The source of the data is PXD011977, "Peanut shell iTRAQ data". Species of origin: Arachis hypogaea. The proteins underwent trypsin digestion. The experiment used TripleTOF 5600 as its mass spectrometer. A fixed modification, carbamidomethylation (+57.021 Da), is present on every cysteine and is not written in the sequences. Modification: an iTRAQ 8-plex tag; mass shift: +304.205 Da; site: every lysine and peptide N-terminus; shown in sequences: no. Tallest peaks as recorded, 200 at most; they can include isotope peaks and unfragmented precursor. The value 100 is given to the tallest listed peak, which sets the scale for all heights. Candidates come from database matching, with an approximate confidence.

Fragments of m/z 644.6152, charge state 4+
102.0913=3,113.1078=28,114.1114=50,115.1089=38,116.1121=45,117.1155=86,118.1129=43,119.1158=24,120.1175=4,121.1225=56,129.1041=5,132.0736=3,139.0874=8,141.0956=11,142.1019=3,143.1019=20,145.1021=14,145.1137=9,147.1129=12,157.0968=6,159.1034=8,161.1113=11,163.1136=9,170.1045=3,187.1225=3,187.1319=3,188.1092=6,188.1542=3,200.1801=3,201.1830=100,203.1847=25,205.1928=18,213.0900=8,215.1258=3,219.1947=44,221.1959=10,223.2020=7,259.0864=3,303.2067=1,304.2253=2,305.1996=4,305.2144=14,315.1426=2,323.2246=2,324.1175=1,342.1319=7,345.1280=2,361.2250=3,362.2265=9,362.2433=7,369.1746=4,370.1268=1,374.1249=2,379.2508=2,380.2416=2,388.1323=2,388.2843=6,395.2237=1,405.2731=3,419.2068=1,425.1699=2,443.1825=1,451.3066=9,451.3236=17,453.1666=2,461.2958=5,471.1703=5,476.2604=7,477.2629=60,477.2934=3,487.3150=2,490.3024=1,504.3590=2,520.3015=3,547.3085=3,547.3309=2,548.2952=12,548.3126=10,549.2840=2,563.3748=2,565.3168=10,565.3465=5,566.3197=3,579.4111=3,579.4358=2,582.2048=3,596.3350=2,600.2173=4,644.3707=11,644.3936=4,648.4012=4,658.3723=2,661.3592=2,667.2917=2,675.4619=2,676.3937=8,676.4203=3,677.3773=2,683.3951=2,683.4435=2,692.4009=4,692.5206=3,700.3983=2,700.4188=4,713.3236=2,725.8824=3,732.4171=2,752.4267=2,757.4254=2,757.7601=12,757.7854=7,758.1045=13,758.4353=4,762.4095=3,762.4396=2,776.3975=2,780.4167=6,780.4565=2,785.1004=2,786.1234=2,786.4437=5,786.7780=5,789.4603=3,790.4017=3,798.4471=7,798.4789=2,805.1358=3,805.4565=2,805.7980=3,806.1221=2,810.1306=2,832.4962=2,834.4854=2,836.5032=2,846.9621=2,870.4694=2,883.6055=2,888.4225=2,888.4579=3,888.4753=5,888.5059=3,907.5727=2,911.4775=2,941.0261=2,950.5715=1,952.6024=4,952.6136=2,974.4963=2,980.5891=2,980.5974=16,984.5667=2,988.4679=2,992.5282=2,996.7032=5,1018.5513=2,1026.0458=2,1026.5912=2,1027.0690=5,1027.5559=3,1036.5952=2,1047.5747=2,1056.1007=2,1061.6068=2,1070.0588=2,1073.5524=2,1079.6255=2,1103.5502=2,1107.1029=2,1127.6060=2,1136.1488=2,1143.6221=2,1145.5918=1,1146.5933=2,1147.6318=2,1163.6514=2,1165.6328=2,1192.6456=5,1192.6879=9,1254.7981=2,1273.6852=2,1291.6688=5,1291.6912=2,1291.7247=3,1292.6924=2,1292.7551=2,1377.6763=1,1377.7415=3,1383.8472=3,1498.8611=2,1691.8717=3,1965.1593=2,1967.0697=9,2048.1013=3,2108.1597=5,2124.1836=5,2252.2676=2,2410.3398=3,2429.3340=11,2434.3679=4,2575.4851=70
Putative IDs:
1) GDAKPDEEELKK: 99%
Formula: C85[13C]28H191N27[15N]4O35; Bonds covered: 11 of 11; Precursor neutral mass: 2574.432 Da
Ions assigned: reporter ion = 117.1155 | prec = 2575.4851 | b2 = 477.2629 | reporter ion = 121.1225 | reporter ion = 114.1114 | reporter ion = 116.1121 | reporter ion = 118.1129 | reporter ion = 115.1089 | reporter ion = 113.1078 | reporter ion = 119.1158 | y1 = 451.3236 | b4 = 980.5974 | whole tag = 305.2144 | b3 = 548.2952 | b1 = 362.2265 | b6 = 1192.6879 | y8 2+ = 798.4471 | y3 = 996.7032 | b11-NH3 = 2108.1597 | a4 = 952.6024 | reporter ion = 120.1175 | y10 3+ = 700.4188 | b9 2+ = 790.4017 | y6 = 1383.8472 | a3 = 520.3015 | b8 2+ = 725.8824 | y8-H2O 2+ = 789.4603 | b7 2+ = 661.3592 | y2 = 883.6055 | y5 = 1254.7981 | y7 = 1498.8611 | y4 2+ = 563.3748 | b10 2+ = 846.9621